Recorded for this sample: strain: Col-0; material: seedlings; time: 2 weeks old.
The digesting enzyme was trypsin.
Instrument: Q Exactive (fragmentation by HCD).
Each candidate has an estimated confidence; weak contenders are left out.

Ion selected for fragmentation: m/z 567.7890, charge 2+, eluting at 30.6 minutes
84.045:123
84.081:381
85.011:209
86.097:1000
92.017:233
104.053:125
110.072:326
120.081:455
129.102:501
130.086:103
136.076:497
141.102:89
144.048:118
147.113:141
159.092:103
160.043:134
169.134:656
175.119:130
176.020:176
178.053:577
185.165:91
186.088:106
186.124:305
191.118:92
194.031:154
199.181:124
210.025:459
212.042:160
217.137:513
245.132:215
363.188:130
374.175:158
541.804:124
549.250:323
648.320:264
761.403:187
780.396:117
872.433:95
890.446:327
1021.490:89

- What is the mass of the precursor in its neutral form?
  A neutral mass of 1133.563 Da follows from (m/z − 1.00728) × 2.

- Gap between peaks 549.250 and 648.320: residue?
  The peaks are 99.070 apart, matching valine (V) with residue mass 99.068.

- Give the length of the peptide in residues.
  Number of residues: 10.

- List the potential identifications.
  {"LMELVGESEK": "secure"}

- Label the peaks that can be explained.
  147.11 [y1+], 363.19 [y3+], 549.25 [y5+], 648.32 [y6+], 761.40 [y7+], 890.45 [y8+], 1021.49 [y9+], 245.13 [b2+], 374.18 [b3+], 129.10 [y1-H2O+], 130.09 [y1-NH3+], 872.43 [y8-H2O+], 217.14 [a2+], 84.05 [E-H2O immonium], 84.08 [K-NH3 immonium], 86.10 [L/I immonium], 104.05 [M immonium]

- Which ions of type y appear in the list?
  y1, y3, y5, y6, y7, y8 and y9.